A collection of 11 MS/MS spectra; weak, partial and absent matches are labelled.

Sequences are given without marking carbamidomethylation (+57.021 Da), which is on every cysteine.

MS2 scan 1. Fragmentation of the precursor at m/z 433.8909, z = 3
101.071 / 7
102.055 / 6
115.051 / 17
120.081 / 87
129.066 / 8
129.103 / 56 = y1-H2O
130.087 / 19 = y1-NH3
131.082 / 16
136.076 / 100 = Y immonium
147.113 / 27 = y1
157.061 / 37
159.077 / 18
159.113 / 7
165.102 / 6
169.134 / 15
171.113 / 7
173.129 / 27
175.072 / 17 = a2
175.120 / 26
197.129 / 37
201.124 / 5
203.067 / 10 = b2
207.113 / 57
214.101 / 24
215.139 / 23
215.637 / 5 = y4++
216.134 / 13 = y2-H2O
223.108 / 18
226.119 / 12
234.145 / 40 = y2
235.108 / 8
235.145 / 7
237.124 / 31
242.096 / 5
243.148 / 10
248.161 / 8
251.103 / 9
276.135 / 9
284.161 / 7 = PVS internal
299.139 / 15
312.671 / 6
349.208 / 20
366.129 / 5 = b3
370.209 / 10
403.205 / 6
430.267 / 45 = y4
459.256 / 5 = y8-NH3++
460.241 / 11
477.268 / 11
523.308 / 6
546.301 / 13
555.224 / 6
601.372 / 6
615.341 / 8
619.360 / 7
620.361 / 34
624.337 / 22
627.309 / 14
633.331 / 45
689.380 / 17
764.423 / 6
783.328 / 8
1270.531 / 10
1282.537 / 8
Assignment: SDYYNKVPVSK
Confidence: 99%
Molecular formula: C59H90N14O19
Protein match: Protein polybromo-1 (PBRM1, Q86U86)
Species: Homo sapiens
Order not fixed by the main ion series: S1-D2, Y4-V7, P8-V9

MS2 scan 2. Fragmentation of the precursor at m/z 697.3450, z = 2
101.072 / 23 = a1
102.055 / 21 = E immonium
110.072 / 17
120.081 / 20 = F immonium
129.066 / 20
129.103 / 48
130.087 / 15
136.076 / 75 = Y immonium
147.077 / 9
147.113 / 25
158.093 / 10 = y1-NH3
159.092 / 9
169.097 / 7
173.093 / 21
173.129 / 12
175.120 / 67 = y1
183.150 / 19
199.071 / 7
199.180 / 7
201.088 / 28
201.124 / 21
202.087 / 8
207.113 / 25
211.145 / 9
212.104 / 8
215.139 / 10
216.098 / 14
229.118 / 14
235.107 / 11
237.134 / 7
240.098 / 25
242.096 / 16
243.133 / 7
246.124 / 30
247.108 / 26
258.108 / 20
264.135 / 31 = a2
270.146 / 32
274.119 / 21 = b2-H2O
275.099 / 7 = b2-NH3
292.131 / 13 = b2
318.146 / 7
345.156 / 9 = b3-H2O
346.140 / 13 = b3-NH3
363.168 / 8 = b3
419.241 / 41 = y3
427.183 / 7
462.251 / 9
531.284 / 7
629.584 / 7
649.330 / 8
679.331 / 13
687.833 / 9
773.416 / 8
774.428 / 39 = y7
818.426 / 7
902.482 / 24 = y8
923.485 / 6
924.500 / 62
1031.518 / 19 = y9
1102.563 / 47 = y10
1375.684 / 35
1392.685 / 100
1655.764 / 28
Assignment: QYAEQGAQVPFR
Confidence: 99%
Molecular formula: C62H92N18O19
Protein match: Retinoic acid-induced protein 1 (RAI1, Q7Z5J4)
Species: Homo sapiens
Order not fixed by the main ion series: Q1-Y2, G6-V9, P10-F11

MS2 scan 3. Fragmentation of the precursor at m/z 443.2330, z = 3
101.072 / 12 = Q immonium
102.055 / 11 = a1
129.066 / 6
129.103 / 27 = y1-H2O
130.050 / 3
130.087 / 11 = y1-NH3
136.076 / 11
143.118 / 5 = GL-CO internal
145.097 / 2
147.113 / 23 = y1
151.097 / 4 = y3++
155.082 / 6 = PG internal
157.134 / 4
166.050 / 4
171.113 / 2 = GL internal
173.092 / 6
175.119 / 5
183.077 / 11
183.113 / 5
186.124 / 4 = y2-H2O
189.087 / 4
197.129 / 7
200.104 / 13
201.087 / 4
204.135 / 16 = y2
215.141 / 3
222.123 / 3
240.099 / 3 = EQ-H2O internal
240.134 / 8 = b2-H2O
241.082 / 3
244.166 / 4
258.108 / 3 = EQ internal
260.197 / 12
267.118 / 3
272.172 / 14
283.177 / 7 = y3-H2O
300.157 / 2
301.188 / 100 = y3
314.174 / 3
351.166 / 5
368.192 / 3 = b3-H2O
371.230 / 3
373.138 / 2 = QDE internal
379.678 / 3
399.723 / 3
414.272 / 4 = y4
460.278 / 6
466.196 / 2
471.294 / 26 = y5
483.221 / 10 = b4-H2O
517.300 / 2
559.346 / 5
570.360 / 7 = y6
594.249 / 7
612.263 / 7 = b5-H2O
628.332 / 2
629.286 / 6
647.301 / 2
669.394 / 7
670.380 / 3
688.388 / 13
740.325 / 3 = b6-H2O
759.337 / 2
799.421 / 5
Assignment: EKQDEQVGLPGK
Confidence: 99%
Molecular formula: C56H94N16O21
Protein match: DNA topoisomerase 2-alpha (TOP2A, P11388)
Species: Homo sapiens
Order not fixed by the main ion series: E1-Q6

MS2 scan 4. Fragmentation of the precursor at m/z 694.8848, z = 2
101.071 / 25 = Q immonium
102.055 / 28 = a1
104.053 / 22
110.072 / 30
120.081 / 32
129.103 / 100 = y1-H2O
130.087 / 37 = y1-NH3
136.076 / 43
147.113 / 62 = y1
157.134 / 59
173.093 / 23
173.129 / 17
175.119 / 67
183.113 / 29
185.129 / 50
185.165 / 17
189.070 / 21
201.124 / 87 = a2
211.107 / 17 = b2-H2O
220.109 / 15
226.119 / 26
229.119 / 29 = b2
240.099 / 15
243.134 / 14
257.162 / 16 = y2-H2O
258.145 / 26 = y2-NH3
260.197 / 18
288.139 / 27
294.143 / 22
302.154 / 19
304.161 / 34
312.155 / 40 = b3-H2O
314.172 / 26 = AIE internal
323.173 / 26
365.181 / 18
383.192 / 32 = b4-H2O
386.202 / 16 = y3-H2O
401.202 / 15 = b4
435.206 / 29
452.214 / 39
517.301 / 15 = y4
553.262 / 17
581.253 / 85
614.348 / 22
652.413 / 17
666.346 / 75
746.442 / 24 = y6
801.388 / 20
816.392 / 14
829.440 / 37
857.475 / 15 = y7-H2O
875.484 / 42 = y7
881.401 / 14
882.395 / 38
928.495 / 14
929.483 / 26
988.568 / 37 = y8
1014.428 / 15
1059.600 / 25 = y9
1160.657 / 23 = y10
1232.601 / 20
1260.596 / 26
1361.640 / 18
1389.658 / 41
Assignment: EVTAIETKLEQK
Confidence: 99%
Molecular formula: C60H105N15O22
Protein match: Structural maintenance of chromosomes protein 1A (SMC1A, Q14683)
Species: Homo sapiens
Order not fixed by the main ion series: E1-V2, T7-K8, L9-Q11

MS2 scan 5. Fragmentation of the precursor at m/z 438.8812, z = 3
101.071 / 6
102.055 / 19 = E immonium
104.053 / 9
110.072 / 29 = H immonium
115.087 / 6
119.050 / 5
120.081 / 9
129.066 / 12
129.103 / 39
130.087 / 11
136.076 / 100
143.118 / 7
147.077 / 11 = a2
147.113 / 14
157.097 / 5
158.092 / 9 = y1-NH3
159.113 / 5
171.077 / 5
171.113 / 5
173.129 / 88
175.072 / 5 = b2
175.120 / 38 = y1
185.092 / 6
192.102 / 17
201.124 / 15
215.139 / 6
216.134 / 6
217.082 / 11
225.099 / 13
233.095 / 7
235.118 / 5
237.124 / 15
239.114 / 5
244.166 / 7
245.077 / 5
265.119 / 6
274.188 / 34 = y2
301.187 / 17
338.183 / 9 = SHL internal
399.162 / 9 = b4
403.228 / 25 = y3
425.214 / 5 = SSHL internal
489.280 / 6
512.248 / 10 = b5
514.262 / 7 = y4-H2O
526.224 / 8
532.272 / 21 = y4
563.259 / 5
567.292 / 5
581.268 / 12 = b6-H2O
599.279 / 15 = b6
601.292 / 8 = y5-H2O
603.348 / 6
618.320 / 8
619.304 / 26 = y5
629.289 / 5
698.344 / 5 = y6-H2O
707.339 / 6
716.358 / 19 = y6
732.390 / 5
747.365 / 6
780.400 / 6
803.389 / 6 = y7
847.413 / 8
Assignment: SSSHLSPSEEVR
Confidence: 99%
Molecular formula: C53H87N17O22
Protein match: Protein TASOR 2 (TASOR2, Q5VWN6)
Species: Homo sapiens
Order not fixed by the main ion series: S3-H4

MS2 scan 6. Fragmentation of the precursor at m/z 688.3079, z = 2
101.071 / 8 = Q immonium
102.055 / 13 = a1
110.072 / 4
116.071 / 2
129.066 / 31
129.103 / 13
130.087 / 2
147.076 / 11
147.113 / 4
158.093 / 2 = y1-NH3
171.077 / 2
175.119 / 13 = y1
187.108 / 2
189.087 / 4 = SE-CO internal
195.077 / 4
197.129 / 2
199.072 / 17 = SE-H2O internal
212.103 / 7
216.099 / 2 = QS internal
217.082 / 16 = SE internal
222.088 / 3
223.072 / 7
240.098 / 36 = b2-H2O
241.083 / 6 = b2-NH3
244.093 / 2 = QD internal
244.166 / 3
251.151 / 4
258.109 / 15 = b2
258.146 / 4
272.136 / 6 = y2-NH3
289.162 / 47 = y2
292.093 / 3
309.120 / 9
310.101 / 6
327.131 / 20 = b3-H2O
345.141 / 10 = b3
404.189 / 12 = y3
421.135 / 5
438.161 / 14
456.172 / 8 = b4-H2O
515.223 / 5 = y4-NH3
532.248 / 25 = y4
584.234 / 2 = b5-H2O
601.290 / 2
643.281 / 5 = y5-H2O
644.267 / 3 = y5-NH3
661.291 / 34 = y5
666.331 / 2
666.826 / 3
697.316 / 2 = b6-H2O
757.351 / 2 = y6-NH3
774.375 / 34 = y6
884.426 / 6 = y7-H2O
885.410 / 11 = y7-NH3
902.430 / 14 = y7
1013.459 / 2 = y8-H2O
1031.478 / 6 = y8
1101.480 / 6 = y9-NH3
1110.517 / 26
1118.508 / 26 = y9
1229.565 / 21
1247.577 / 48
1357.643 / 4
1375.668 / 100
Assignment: EQSEQLEQDNR
Confidence: 99%
Molecular formula: C53H86N18O25
Protein match: Histone-lysine N-methyltransferase, H3 lysine-79 specific (DOT1L, Q8TEK3)
Species: Homo sapiens
Order not fixed by the main ion series: E1-Q2

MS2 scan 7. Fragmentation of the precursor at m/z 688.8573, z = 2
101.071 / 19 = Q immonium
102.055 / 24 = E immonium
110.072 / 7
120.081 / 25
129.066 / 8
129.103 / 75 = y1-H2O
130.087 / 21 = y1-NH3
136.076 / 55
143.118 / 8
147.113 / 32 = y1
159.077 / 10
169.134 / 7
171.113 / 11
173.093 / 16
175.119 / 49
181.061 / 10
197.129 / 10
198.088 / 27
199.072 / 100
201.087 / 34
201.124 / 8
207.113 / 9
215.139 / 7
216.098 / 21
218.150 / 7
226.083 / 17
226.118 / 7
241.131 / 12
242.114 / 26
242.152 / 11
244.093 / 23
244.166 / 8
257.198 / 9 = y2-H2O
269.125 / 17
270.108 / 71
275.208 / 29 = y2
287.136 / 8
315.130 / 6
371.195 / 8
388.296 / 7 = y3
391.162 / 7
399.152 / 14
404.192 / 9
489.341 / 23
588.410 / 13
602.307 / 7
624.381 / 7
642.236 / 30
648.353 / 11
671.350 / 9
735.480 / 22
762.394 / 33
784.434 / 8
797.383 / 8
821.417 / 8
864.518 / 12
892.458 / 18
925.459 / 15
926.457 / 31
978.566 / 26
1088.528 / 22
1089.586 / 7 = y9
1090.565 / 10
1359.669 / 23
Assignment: TWQEISDEIKK
Confidence: 90%
Molecular formula: C61H97N15O21
Protein match: NACHT and WD repeat domain-containing protein 2 (NWD2, Q9ULI1)
Species: Homo sapiens
Order not fixed by the main ion series: T1-W2, Q3-E8

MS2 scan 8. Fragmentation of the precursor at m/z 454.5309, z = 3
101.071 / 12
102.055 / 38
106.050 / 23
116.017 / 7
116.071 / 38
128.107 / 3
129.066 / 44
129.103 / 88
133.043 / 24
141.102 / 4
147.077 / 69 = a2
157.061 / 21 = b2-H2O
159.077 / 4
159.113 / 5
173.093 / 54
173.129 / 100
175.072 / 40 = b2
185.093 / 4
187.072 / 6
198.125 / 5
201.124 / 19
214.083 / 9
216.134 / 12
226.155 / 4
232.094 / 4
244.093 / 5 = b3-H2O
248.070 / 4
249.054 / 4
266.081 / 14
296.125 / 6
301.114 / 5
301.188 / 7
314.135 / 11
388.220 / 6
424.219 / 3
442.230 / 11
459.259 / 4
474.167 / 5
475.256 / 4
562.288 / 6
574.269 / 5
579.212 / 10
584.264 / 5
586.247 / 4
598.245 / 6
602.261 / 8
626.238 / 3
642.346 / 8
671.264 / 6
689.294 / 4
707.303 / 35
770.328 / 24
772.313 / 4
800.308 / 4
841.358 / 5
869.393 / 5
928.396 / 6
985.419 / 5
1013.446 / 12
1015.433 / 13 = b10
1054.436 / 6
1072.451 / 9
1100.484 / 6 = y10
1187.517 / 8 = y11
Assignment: SSSYTSISSDDGR
Confidence: 75%

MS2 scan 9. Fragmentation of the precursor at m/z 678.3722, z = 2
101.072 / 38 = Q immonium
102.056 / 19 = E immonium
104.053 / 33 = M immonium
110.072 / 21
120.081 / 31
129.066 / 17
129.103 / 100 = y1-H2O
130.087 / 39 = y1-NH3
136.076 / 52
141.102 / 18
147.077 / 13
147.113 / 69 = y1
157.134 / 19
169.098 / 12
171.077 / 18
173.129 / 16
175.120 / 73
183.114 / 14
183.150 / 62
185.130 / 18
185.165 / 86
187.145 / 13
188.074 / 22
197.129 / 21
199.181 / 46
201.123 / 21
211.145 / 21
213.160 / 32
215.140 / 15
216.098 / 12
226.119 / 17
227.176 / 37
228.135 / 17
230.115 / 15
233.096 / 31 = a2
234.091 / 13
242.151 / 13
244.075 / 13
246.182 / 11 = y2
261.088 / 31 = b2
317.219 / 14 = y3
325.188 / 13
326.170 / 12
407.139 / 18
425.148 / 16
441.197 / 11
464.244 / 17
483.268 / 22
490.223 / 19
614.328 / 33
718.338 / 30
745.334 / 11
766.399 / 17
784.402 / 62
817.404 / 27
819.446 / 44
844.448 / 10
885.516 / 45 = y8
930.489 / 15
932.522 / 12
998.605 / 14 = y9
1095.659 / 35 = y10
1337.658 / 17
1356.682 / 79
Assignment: MEPLNNLQVAVK
Confidence: 99%
Molecular formula: C59H102N16O18S
Order not fixed by the main ion series: M1-E2, N5-V9

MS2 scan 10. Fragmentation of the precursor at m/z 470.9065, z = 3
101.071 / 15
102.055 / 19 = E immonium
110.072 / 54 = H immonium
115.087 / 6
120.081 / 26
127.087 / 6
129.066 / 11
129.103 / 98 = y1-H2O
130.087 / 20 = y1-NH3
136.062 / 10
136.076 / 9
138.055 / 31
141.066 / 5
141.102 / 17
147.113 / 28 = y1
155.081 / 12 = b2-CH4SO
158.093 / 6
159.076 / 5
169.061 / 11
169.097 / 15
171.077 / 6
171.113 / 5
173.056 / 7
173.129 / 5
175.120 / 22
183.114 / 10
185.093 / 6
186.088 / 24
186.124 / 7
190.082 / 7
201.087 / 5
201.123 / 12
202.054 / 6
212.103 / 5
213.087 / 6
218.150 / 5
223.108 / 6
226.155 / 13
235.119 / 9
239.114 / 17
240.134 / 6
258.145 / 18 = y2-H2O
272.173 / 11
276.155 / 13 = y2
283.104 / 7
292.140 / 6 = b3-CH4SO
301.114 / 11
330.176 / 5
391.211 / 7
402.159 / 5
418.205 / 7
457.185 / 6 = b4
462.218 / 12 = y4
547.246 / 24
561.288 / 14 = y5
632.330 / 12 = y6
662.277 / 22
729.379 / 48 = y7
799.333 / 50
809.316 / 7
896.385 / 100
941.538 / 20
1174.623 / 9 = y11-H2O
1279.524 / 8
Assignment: AM(+15.99)HTPKPAVGEEK
Confidence: 99%
Molecular formula: C60H99N17O20S
Protein match: Proliferation marker protein Ki-67 (MKI67, P46013)
Species: Homo sapiens
Order not fixed by the main ion series: A1-T4, P5-K6, G10-E11

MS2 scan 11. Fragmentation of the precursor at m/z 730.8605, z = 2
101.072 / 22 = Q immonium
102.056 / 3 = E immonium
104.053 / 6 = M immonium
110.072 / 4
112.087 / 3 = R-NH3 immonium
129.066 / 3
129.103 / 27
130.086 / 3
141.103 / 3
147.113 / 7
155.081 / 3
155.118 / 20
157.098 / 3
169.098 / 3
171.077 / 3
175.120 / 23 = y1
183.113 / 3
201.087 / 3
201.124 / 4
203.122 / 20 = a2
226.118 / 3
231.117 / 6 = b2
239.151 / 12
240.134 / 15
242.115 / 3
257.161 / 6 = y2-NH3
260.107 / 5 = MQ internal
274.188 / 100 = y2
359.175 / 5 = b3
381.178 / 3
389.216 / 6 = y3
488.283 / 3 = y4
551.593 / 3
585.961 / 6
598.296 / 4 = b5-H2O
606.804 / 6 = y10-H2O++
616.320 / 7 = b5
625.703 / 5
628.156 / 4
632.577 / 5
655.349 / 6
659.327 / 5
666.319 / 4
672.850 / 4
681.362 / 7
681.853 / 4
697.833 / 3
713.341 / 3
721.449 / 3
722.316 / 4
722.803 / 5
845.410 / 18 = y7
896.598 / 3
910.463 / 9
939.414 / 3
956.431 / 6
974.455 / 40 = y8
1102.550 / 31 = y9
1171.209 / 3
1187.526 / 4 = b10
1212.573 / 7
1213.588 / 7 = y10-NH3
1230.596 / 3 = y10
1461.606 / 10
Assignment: VMQKEDNQVDVR
Confidence: 99%
Molecular formula: C59H101N19O22S
Protein match: Zinc finger MYND domain-containing protein 11 (ZMYND11, Q15326)
Species: Homo sapiens
Order not fixed by the main ion series: V1-M2, D6-Q8

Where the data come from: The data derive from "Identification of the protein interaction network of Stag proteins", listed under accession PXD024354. The sample derives from Homo sapiens. Cleaved with trypsin. Mass spectrometer used: Q Exactive. The peak lists were processed by MaxQuant, which moves fragments of known charge to their 1+ m/z.